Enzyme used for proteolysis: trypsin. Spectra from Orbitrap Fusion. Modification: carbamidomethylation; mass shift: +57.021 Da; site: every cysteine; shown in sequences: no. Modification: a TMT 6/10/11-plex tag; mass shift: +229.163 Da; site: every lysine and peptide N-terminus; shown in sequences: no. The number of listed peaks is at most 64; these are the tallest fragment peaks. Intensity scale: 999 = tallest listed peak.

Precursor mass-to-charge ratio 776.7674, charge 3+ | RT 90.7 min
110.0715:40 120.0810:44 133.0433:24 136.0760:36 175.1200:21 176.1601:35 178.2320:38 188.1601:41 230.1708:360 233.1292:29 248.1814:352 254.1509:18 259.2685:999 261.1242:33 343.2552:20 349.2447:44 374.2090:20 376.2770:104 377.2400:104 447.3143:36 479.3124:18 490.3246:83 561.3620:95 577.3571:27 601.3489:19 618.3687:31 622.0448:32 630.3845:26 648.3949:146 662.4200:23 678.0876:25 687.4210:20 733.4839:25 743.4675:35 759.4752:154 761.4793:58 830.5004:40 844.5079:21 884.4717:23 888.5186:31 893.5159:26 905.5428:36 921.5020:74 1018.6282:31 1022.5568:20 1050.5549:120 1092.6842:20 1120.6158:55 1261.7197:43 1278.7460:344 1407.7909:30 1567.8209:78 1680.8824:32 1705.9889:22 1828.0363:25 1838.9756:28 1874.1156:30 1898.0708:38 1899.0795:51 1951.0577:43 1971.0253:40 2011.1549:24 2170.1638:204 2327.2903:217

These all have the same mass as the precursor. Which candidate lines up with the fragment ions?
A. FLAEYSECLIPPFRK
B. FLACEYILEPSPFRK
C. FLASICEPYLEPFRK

Candidate C, FLASICEPYLEPFRK.

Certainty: high, 99%
Ion assignments: 120.08 (Imm-F), 133.04 (Imm-C(cam)), 136.08 (Imm-Y), 230.17 (cleaved tag), 349.24 (a1), 374.21 (internal PYL), 376.28 (y1), 377.24 (b1), 490.32 (b2), 561.36 (b3), 630.38 (b4-H2O), 648.39 (b4), 662.42 (y3-NH3), 733.48 (a5), 743.47 (b5-H2O), 759.48 (y4-NH3), 761.48 (b5), 884.47 (y12++), 888.52 (y5-NH3), 893.52 (a6), 905.54 (y5), 921.50 (b6), 1018.63 (y6), 1022.56 (a7), 1050.55 (b7), 1261.72 (y8-NH3), 1278.75 (y8), 1407.79 (y9), 1567.82 (y10), 1838.98 (y13)